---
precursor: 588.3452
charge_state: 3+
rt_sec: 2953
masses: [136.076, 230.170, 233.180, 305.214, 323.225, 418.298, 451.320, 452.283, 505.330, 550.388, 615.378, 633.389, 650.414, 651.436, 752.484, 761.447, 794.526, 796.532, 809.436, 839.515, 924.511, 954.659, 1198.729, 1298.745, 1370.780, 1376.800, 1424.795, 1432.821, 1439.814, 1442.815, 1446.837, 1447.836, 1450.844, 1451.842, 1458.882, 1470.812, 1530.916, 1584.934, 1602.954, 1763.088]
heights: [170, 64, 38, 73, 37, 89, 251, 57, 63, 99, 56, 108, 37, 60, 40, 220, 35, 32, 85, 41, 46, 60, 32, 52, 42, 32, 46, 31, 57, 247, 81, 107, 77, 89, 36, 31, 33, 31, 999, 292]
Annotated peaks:
451.320 y1
550.388 y2
651.436 y3
752.484 y4
839.515 y5
418.298 b1
505.330 b2
633.389 b3
761.447 b4
924.511 b5
615.378 b3-H2O
136.076 immonium Y
305.214 intact tag
Match: (tmtpro)-LSQQYSTTVK(tmtpro)
Conf.: high
PTMs: a TMTpro tag on the N-terminus and a TMTpro tag on K10
Elemental formula: C66[13C]14H133N15[15N]4O24
Precursor mass error: +0.9 ppm
Source protein: Microtubule-actin cross-linking factor 1 (Macf1, D3ZHV2)
Protein's organism: Rattus norvegicus
Neutral mass: 1762.014 Da
Stretches of unproven order: none

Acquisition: The sample was prepared from Rattus norvegicus. Experimental condition: material: hippocampus; time: aged (70 weeks old at start); tmt mix: ethanol gavage and water gavage rats; fraction: 10. The protease here was trypsin. The measurements were made on Q Exactive HF.